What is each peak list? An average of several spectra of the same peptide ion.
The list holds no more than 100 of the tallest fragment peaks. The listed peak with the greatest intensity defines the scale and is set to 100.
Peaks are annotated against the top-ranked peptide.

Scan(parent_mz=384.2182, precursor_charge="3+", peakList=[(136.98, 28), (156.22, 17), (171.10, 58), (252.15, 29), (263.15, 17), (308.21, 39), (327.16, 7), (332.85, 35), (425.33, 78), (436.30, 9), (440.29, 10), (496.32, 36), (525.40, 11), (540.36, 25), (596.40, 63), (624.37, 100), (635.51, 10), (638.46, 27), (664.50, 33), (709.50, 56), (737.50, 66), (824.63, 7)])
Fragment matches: b2 = 171.10, y6++ = 332.85, b7 = 624.37, y6 = 664.50, b8 = 737.50
Proposed peptides:
* GIAGGMHIGLPK (0.90)
Modified residues: none
Chemical formula: C51H87N15O13S
Theoretical neutral mass: 1149.6328 Da
Matched intensity: 38%
Bond coverage: 4 of 11
Order not shown by the fragments: G1-I2, A3-M6, G9-K12

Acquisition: Source species: Zea mays. Peptide fragmentation: HCD. Fragment masses are of low resolution, good to about 0.5 m/z.